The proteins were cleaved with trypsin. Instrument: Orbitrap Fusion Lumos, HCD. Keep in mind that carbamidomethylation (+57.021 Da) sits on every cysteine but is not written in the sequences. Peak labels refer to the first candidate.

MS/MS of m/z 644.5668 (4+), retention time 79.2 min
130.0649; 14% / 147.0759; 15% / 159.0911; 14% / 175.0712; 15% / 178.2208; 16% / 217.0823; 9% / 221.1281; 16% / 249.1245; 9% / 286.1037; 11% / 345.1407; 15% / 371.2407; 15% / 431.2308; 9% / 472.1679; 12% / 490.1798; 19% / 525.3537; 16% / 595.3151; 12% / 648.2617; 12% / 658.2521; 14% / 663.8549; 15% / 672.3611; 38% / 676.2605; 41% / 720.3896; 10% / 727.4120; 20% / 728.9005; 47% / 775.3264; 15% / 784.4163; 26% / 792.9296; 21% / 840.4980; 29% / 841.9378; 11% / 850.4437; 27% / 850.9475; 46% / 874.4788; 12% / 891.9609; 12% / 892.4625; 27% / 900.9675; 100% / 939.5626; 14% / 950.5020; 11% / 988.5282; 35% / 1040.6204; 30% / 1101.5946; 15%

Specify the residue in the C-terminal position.
Lysine (K).

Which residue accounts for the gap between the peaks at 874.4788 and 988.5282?
Taking the difference yields 114.0494, in agreement with asparagine (N), residue mass 114.0429.

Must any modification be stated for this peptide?
No modification to report.

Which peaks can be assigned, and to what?
147.0759 a2; 159.0911 imm(W); 175.0712 b2; 217.0823 internal SE; 286.1037 b3-H2O; 345.1407 internal TDQ; 472.1679 b5-H2O; 490.1798 b5; 525.3537 y4; 648.2617 a6; 658.2521 b6-H2O; 672.3611 y11^2; 676.2605 b6; 720.3896 y12-NH3^2; 728.9005 y12^2; 775.3264 b7; 784.4163 y13-NH3^2; 792.9296 y13^2; 841.9378 y14-NH3^2; 850.4437 y14^2; 850.9475 y14^2+i; 874.4788 y7; 891.9609 y15-H2O^2; 892.4625 y15-NH3^2; 900.9675 y15^2; 950.5020 y16^2; 988.5282 y8

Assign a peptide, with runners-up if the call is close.
SSEADWVTDQLNQINYADHKLK - very strong, 99%

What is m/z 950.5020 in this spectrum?
m/z 950.5020 represents y16^2, namely the last 16 residues (VTDQLNQINYADHKLK), charge 2+.

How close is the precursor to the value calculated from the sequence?
The expected m/z is 644.5660, making the error +1.2 ppm.